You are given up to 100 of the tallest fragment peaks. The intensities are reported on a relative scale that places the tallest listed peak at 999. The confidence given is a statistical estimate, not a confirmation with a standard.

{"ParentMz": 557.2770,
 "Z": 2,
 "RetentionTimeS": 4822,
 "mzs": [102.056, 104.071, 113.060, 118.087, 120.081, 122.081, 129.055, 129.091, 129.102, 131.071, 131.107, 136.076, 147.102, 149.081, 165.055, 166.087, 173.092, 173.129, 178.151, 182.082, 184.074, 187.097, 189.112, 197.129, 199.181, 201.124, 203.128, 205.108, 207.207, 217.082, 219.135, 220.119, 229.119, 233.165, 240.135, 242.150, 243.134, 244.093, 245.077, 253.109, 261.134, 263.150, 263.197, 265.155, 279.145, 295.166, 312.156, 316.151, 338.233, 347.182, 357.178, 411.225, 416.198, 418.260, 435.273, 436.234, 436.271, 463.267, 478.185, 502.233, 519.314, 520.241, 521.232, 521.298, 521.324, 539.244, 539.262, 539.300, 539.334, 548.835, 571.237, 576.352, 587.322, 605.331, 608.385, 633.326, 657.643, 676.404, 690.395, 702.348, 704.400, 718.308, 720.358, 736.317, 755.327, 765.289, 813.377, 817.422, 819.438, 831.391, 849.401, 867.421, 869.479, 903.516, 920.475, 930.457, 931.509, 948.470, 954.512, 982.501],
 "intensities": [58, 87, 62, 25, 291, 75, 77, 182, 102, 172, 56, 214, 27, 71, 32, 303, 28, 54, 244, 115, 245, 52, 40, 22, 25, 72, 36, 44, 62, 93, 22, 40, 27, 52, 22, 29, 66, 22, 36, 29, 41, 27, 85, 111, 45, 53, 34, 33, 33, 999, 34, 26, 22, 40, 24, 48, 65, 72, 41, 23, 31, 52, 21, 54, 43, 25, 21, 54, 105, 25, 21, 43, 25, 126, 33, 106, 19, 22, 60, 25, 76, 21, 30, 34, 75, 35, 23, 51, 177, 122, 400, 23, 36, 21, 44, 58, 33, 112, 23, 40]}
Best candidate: DEKFLSEVF
Confidence: confident
Formula: C52H76N10O17; Calculated mass: 1112.5390 Da; Precursor mass error: +0.4 ppm; Bond coverage: 6 of 8; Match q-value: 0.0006; Taxon: Homo sapiens; Precursor neutral mass: 1112.539 Da; Order not fixed by the main ion series: D1-E2, K3-F4
Explained peaks: 102.056 [imm E] | 120.081 [imm F] | 166.087 [y1] | 217.082 [a2] | 245.077 [b2] | 265.155 [y2] | 316.151 [int SEV] | 416.198 [b7-H2O 2+] | 502.233 [b4-H2O] | 520.241 [b4] | 605.331 [a5] | 633.326 [b5] | 702.348 [b6-H2O] | 720.358 [b6] | 831.391 [b7-H2O] | 849.401 [b7] | 869.479 [y7] | 920.475 [a8] | 930.457 [b8-H2O] | 948.470 [b8]

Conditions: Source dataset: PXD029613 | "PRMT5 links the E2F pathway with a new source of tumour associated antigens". organism=Homo sapiens. Sample details: strain: HCT116; material: colon cancer cells. A protease was not used on the sample before the peptides were measured. Which instrument? Orbitrap Fusion Lumos.